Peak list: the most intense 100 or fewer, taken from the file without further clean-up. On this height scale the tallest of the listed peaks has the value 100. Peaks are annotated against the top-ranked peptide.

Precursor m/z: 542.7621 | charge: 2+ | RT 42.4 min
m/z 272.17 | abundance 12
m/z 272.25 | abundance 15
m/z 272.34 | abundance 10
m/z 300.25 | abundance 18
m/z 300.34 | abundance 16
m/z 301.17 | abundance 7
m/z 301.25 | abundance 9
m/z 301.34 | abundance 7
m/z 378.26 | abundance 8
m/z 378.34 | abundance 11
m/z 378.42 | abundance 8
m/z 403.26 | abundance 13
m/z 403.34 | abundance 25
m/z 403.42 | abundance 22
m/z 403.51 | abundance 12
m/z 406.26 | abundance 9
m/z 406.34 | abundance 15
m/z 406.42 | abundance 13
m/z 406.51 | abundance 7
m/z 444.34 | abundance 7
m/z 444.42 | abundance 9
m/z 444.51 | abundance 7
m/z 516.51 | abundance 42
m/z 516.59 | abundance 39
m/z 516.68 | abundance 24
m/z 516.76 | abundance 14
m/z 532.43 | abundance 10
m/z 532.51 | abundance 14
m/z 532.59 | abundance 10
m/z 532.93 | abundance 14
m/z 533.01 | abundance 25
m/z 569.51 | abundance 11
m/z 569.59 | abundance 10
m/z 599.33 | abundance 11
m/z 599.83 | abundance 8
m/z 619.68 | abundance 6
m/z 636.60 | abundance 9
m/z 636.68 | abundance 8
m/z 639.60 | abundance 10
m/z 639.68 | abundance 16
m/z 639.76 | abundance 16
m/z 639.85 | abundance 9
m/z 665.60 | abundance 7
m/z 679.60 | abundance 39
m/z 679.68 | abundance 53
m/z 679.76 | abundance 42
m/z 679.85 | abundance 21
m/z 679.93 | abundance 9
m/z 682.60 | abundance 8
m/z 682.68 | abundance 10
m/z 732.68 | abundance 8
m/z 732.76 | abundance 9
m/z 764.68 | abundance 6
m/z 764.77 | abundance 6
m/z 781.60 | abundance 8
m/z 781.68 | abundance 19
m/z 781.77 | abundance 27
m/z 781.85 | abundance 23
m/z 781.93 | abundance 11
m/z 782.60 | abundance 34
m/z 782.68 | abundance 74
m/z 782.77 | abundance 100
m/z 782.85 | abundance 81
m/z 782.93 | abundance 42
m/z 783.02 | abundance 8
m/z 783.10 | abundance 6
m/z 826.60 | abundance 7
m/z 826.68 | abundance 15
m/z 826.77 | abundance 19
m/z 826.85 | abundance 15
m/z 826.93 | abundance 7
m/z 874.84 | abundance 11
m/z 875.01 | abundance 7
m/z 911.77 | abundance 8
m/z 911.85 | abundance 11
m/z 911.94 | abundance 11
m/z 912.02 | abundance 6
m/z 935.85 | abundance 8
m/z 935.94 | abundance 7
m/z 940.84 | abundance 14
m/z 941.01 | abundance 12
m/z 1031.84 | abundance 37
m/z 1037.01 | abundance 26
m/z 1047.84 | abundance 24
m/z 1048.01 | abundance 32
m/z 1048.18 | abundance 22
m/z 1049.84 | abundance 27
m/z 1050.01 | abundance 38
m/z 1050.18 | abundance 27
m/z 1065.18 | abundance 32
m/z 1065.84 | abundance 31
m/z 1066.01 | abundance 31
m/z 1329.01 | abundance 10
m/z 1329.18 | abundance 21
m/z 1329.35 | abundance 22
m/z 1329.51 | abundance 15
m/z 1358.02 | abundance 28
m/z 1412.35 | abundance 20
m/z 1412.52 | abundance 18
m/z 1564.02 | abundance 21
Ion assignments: y3 +NNR = 403.34, y4 +I = 516.51, y5 +Y = 679.68, y6 +F = 826.77, y7 +N = 940.84, b4 = 406.34, b5 +Y = 569.51, b6 +I = 682.68, y2-NH3 = 272.34, b6-NH3 = 665.60
Sequences that fit:
1. SGNFYINNR 90%
Precursor error: -0.1 ppm
Share of listed intensity explained: 11%
Bonds covered: 5 of 8
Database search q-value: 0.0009
Protein match: Small ribosomal subunit protein uS2 (rpsB, A0AAE2JTD0)
Residues: 88-96
Measured neutral mass: 1083.510 Da

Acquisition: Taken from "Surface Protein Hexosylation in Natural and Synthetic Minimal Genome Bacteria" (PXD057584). Species listed for the study: Mycoplasmoides genitalium G37 and Mycoplasma mycoides subsp. capri str. GM12. Sample details: strain: JCVI-Syn3A; material: membrane-enriched cell fraction; genotype: synthetic minimal genome; medium: SP4 medium with 3 mg/mL maltose; time: stationary phase; extract: trypsin/Lys-C digest, C18 cleanup. Proteolysis: trypsin. The peptides were measured on LTQ Orbitrap Velos Pro. MS2 resolution: low (0.5 m/z tolerance).